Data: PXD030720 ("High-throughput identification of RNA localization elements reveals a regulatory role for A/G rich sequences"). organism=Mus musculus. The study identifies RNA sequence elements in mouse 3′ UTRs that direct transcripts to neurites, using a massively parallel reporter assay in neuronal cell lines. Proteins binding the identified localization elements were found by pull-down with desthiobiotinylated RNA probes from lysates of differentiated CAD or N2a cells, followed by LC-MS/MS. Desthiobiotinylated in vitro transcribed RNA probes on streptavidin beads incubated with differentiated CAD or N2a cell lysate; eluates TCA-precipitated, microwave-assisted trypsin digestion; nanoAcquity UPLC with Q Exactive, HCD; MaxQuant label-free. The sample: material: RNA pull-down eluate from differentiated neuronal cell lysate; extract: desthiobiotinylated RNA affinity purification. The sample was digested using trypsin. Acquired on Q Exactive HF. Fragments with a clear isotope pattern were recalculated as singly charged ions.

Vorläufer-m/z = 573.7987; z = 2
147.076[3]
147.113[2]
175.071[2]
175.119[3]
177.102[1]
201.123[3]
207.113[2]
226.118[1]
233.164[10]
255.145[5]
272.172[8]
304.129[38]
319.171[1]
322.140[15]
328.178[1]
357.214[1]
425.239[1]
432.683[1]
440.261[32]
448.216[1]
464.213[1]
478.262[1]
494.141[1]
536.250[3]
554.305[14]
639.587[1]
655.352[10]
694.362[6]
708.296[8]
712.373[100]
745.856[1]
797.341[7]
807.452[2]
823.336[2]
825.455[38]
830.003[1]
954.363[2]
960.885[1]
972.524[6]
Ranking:
1) SSFLGTNPAPR	99%
Molecular formula: C50H79N15O16
Monoisotopic mass: 1145.5829 Da
Precursor error: -0.1 ppm
Matched intensity: 84%
Cleavages seen: 8 of 10
Protein match: Decreased expression in renal and prostate cancer protein (Derpc, P0CG14)
Peak assignments: 175.119 = y1; 272.172 = y2; 440.261 = y4; 554.305 = y5; 655.352 = y6; 328.178 = y6^2; 712.373 = y7; 825.455 = y8; 972.524 = y9; 175.071 = b2; 322.140 = b3; 255.145 = y2-NH3; 319.171 = y6-H2O^2; 694.362 = y7-H2O; 807.452 = y8-H2O; 304.129 = b3-H2O; 147.076 = a2